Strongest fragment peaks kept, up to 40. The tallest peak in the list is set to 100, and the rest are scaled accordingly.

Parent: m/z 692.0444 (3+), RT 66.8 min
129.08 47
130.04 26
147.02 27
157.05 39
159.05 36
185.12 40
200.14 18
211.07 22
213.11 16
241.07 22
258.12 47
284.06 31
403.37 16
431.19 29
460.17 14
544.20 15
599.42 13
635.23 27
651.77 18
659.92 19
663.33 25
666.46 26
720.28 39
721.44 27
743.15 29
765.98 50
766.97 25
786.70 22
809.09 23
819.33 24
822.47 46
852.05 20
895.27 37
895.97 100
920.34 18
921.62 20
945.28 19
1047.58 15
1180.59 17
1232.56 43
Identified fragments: y1 = 147.02; y6 = 720.28; y7 = 819.33; y9 = 1047.58; y11 = 1232.56; y12²⁺ = 666.46; y14²⁺ = 765.98; y15²⁺ = 822.47; y16²⁺ = 895.97; y17²⁺ = 945.28; y18³⁺ = 663.33; b2 = 185.12; b3 = 284.06; b4 = 431.19; b5 = 544.20; y1-H2O = 129.08; y2-NH3 = 258.12; a2 = 157.05
Proposed sequence: SPVFIAQVGQDLVSQTEKK (confidence 99%)
PTMs: none | Calculated mass: 2073.1106 Da | Share of listed intensity explained: 58% | Protein match: G protein-coupled receptor kinase 5 (Grk5, Q8VEB1) | Protein positions: 114-132 | Organism: Mus musculus | Precursor neutral mass: 2073.111 Da | Residues whose order the peaks leave open: A6-Q7, G9-Q10, D11-L12, S14-K18

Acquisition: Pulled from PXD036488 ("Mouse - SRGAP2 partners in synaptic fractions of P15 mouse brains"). Sample: Mus musculus. Experimental condition: strain: Swiss; material: brain synaptic membrane fraction; time: postnatal day 15; extract: co-immunoprecipitation, on-bead tryptic digest. The peptides result from digestion with trypsin. Fragmentation: HCD; instrument: Orbitrap Fusion. Low-resolution MS/MS; allow 0.5 m/z on fragment masses.